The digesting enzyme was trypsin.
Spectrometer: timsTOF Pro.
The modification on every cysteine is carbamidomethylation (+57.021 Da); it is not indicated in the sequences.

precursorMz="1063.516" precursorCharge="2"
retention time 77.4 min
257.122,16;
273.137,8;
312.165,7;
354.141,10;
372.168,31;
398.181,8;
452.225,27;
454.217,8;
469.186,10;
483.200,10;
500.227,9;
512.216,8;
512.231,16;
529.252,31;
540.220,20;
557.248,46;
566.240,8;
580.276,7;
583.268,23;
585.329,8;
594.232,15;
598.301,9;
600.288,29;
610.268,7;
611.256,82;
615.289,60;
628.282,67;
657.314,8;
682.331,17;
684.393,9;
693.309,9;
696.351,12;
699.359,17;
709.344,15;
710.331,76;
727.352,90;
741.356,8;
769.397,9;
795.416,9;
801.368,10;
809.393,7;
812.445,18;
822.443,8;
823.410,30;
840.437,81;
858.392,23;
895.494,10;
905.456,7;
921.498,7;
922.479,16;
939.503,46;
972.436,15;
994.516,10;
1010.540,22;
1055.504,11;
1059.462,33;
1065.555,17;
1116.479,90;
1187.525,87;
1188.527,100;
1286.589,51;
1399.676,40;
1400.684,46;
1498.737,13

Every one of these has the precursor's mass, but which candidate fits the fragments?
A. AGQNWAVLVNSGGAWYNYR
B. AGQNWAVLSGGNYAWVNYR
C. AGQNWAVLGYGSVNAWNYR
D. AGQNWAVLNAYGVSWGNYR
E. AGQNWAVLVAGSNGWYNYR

Answer: E (AGQNWAVLVAGSNGWYNYR).

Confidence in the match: very strong, 99%
Ions assigned: 257.12 = b3 | 354.14 = b4-NH3 | 372.17 = internal-NWA | 452.23 = y3 | 500.23 = internal-QNWA | 529.25 = a5 | 540.22 = b5-NH3 | 557.25 = b5 | 600.29 = a6 | 610.27 = b6-H2O | 611.26 = b6-NH3 | 615.29 = y4 | 628.28 = b6 | 699.36 = a7 | 709.34 = b7-H2O | 710.33 = b7-NH3 | 727.35 = b7 | 741.36 = y13-NH3++ | 801.37 = y5 | 812.45 = a8 | 823.41 = b8-NH3 | 840.44 = b8 | 858.39 = y6 | 921.50 = b9-H2O | 922.48 = b9-NH3 | 939.50 = b9 | 972.44 = y7 | 1010.54 = b10 | 1059.46 = y8 | 1116.48 = y9 | 1187.53 = y10 | 1188.53 = y10 M+1 | 1286.59 = y11 | 1399.68 = y12 | 1400.68 = y12 M+1 | 1498.74 = y13